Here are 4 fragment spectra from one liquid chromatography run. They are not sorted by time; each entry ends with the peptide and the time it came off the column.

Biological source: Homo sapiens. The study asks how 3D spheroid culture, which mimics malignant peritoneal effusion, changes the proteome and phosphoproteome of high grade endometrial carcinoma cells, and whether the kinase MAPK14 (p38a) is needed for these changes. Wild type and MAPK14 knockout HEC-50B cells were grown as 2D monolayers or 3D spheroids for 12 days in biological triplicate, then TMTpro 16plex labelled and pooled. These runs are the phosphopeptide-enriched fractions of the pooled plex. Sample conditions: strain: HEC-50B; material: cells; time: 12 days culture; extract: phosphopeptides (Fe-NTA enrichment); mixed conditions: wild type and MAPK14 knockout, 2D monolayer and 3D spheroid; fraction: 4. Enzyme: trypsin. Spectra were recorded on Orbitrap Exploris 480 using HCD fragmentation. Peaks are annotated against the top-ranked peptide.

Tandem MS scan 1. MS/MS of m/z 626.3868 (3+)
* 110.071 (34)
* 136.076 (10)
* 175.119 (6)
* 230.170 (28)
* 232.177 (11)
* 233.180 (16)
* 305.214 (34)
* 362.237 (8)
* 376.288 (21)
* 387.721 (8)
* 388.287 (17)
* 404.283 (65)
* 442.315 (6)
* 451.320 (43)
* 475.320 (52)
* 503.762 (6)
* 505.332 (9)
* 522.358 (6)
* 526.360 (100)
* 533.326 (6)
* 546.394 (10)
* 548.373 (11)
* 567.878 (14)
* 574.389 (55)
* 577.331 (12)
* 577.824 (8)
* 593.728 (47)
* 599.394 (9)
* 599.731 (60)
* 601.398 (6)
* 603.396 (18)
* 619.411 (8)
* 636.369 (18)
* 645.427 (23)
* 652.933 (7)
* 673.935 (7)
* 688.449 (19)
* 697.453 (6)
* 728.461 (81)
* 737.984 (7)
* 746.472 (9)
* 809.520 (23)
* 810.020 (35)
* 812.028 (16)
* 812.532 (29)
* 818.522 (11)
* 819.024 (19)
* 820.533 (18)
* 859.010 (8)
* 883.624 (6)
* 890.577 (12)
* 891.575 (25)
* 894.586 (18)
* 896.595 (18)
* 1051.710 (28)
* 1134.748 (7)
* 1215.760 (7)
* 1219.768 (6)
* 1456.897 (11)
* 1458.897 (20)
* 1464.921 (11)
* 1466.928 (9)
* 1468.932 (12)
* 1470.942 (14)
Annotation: 451.320 [y(1) +K[TMTpro]], 883.624 [y(2) +K[TMTpro]], 442.315 [y(2)++], 1051.710 [y(4) +PA], 526.360 [y(4)++], 404.283 [b(1) +[TMTpro]-V], 475.320 [b(2) +A], 574.389 [b(3) +V], 645.427 [b(4) +A], 1134.748 [y(5)-H3PO4], 567.878 [y(5)-H3PO4++], 603.396 [y(6)-H3PO4++], 652.933 [y(7)-H3PO4++], 688.449 [y(8)-H3PO4++], 728.461 [b(5)-H3PO4], 376.288 [a(1)], 546.394 [a(3)], 593.728 [p-H3PO4+++], 601.398 [internal-PAK[TMTpro]], 305.214 [intact tag]
Sequence: [TMTpro]-VAVAT[Phospho]PAK[TMTpro]K[TMTpro], probability 0.99
Eluted at 43.1 min

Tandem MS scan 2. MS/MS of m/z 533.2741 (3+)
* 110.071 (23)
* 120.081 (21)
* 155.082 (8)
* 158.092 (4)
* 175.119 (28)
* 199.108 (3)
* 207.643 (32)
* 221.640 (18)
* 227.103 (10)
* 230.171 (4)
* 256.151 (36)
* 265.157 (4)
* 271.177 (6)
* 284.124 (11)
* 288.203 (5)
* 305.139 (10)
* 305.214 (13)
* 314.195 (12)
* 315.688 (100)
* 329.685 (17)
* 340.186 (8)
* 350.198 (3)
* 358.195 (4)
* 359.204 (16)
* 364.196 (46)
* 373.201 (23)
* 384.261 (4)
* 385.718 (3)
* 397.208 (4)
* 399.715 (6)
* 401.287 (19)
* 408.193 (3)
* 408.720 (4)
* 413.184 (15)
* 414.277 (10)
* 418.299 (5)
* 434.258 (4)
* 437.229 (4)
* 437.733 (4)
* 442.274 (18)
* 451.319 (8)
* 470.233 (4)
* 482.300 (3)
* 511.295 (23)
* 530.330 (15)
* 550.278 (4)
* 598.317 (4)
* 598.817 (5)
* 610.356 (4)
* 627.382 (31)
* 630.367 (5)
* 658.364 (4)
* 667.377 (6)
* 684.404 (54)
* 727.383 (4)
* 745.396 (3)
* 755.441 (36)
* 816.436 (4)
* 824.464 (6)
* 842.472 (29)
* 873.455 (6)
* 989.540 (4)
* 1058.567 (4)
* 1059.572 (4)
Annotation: 175.119 [y(1) +R], 288.203 [y(2) +L], 401.287 [y(3) +L], 530.330 [y(4) +E], 627.382 [y(5) +P], 314.195 [y(5)++], 684.404 [y(6) +G], 755.441 [y(7) +A], 842.472 [y(8) +S], 989.540 [y(9) +F], 442.274 [b(1) +[TMTpro]-H], 221.640 [b(1)++], 305.139 [b(2)++ +S[Phospho]], 158.092 [y(1)-NH3], 271.177 [y(2)-NH3], 384.261 [y(3)-NH3], 610.356 [y(5)-NH3], 667.377 [y(6)-NH3], 824.464 [y(8)-H2O], 1058.567 [y(10)-H3PO4], 511.295 [b(2)-H3PO4], 256.151 [b(2)-H3PO4++], 658.364 [b(3)-H3PO4], 329.685 [b(3)-H3PO4++], 745.396 [b(4)-H3PO4], 373.201 [b(4)-H3PO4++], 413.184 [b(4)-H2O++], 816.436 [b(5)-H3PO4], 408.720 [b(5)-H3PO4++], 873.455 [b(6)-H3PO4], 437.229 [b(6)-H3PO4++], 550.278 [b(8)-H3PO4++], 414.277 [a(1)], 155.082 [internal-GP], 199.108 [internal-PE-CO], 227.103 [internal-PE], 284.124 [internal-GPE], 340.186 [internal-PEL], 397.208 [internal-GPEL], 110.071 [imm H], 120.081 [imm F], 305.214 [intact tag], 437.733 [b(6)-H3PO4++ isotope], 1059.572 [y(10)-H3PO4 isotope]
Sequence: [TMTpro]-HS[Phospho]FSAGPELLR, probability 0.99
Eluted at 52.0 min

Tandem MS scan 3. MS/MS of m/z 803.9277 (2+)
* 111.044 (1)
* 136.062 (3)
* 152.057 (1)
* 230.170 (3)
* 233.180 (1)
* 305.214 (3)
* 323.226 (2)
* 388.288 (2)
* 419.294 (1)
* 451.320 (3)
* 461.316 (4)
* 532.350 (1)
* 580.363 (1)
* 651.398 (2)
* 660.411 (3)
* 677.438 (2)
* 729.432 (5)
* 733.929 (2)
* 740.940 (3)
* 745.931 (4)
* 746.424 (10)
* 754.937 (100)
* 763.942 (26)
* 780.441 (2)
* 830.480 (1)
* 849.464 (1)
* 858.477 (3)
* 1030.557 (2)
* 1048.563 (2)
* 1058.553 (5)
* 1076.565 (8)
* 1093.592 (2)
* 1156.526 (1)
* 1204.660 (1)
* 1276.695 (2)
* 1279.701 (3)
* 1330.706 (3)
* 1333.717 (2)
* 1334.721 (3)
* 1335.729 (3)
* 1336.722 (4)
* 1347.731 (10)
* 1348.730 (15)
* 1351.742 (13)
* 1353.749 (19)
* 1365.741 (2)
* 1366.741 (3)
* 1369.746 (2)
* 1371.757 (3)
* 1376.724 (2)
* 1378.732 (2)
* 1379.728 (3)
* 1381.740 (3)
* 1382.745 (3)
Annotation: 451.320 [y(1) +K[TMTpro]], 580.363 [y(2) +E], 651.398 [y(3) +A], 780.441 [y(4) +E], 461.316 [b(1) +[TMTpro]-R], 532.350 [b(2) +A], 660.411 [b(3) +Q], 1156.526 [b(7)], 849.464 [y(5)-H3PO4], 1048.563 [y(7)-H3PO4], 729.432 [b(4)-H3PO4], 858.477 [b(5)-H3PO4], 1058.553 [b(7)-H3PO4], 754.937 [p-H3PO4++], 305.214 [intact tag]
Sequence: [TMTpro]-RAQS[Phospho]EAEK[TMTpro], probability 0.99
Eluted at 25.3 min

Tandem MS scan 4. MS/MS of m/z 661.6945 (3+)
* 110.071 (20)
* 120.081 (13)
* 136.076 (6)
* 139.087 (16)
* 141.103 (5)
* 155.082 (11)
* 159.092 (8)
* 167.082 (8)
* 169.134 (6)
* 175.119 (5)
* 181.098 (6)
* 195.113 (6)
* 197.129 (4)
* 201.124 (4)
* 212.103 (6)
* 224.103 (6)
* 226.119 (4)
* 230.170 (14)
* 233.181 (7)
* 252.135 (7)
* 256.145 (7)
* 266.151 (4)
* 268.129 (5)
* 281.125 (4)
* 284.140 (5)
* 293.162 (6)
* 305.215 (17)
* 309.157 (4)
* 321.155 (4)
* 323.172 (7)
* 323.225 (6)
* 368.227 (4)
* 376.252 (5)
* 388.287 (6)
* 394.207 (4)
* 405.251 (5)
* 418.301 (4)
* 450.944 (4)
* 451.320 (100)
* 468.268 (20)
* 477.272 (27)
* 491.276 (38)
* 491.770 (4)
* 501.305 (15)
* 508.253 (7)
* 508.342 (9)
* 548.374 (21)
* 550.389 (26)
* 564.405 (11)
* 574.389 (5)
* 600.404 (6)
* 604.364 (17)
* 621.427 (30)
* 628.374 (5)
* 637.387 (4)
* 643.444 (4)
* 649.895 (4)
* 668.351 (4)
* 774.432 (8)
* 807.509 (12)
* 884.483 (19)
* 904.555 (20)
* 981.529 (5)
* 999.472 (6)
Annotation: 451.320 [y(1) +K[TMTpro]], 550.389 [y(2) +V], 621.427 [y(3) +A], 807.509 [y(4) +W], 904.555 [y(5) +P], 501.305 [y(6)++ +P], 376.252 [b(1) +[TMTpro]-A], 491.276 [b(2) +D], 604.364 [b(3) +L], 884.483 [b(7)-H3PO4], 981.529 [b(8)-H3PO4], 155.082 [internal-GP], 195.113 [internal-PP], 212.103 [internal-GPG], 256.145 [internal-PW-CO], 284.140 [internal-PW], 159.092 [imm W], 305.215 [intact tag]
Sequence: [TMTpro]-ADLGPGS[Phospho]PPWAVK[TMTpro], probability 0.99
Eluted at 65.4 min